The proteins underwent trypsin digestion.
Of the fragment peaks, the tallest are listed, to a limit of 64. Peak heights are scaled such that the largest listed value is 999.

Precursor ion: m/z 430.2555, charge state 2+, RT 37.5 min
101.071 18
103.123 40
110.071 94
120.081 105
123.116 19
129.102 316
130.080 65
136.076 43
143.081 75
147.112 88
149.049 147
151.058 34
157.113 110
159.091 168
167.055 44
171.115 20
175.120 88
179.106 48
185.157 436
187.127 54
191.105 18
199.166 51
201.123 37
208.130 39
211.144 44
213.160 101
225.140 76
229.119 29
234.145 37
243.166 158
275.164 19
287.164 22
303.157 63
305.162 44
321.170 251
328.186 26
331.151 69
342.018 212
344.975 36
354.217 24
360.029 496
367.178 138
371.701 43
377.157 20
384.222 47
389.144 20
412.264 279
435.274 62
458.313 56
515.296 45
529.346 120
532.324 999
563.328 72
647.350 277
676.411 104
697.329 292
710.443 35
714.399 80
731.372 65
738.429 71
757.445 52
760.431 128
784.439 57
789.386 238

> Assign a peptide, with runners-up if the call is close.
VLDPIFR (confidence 95%)

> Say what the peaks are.
F immonium = 120.081, y1 = 175.120, b2 = 213.160, y2-NH3 = 305.162, b3 = 328.186, y3 = 435.274, y4-NH3 = 515.296, y4 = 532.324, y5 = 647.350, y6 = 760.431

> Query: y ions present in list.
y1, y3, y4, y5 and y6.